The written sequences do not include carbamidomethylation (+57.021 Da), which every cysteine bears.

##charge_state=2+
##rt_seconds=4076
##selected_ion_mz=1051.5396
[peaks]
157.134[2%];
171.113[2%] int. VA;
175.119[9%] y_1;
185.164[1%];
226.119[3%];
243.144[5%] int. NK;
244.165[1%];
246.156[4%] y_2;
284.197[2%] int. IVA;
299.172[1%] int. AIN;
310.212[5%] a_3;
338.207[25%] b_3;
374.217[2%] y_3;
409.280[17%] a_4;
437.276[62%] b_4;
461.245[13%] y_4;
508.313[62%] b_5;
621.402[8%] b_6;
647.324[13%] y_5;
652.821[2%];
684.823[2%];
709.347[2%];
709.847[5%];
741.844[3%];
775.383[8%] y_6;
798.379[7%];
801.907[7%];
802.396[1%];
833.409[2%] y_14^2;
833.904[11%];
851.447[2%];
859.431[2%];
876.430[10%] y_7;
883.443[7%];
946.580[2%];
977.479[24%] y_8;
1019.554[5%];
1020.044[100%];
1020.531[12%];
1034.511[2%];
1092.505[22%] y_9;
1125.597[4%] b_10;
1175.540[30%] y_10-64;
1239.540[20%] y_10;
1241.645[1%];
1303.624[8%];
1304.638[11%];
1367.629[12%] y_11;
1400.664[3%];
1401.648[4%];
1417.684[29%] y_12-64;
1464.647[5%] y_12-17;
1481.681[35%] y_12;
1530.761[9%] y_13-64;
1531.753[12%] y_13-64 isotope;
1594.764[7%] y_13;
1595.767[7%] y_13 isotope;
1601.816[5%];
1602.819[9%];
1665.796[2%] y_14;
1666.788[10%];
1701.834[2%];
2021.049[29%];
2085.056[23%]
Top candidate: (pyro)-QLIVAINKM(ox)DTTQWSQAR (high, 99%)
PTMs: cyclisation to pyroglutamate on the N-terminus and oxidation on M9
Molecular formula: C91H148N26O29S
Bonds covered: 15 of 17
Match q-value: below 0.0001
Species: Sordaria macrospora
Precursor neutral mass: 2101.065 Da
Residues whose order the peaks leave open: Q1-I3

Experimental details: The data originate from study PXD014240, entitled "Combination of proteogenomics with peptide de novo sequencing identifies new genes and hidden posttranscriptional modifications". Sample organism: Sordaria macrospora. Sample conditions: strain: R19027 (wild type); genotype: wild type; genome: PRJNA391581; material: mycelium; time: 7 days; medium: BMM liquid medium; method: trypsin digestion, pH 8. Proteins were cut into peptides with trypsin.